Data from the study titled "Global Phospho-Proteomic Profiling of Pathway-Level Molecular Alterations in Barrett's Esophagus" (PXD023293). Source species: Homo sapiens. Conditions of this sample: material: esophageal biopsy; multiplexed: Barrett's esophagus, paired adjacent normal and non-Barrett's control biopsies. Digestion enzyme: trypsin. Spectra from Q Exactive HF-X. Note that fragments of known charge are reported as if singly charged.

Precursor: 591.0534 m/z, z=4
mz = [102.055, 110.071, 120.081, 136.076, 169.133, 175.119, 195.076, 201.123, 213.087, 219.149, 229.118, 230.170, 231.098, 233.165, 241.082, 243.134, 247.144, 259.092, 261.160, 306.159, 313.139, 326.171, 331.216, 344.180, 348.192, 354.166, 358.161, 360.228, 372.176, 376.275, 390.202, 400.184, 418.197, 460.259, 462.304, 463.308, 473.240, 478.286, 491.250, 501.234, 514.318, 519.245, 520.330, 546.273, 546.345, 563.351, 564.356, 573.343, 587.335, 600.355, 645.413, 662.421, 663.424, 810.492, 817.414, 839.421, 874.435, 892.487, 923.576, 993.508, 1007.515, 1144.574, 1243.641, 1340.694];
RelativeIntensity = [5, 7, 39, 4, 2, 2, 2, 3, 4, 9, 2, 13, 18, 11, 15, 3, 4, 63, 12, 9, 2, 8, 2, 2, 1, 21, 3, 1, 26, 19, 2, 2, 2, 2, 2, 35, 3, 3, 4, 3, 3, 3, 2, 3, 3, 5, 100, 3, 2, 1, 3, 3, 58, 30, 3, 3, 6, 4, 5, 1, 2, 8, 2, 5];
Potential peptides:
* (+229.16)-ETLEDGFPVHDGK(+229.16)GDMR 99%
Modifications: a TMT 6/10/11-plex tag on the N-terminus and a TMT 6/10/11-plex tag on K13; Formula: C96[13C]8H163N25[15N]2O33S; Monoisotopic mass: 2360.1836 Da; Matched intensity: 21%; Cleavages seen: 11 of 16; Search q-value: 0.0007; From protein: Heme oxygenase 2 (HMOX2, P30519); Residues: 247-263
Peak identities: imm(E) at 102.055; imm(H) at 110.071; imm(F) at 120.081; y1+ at 175.119; tag ion at 230.170; y4-NH3++ at 231.098; y2+ at 306.159; a1+ at 331.216; b2+ at 460.259; b3+ at 573.343; b5+ at 817.414; b6+ at 874.435; y6+ at 892.487; y7+ at 1007.515; y8+ at 1144.574; y9+ at 1243.641; y10+ at 1340.694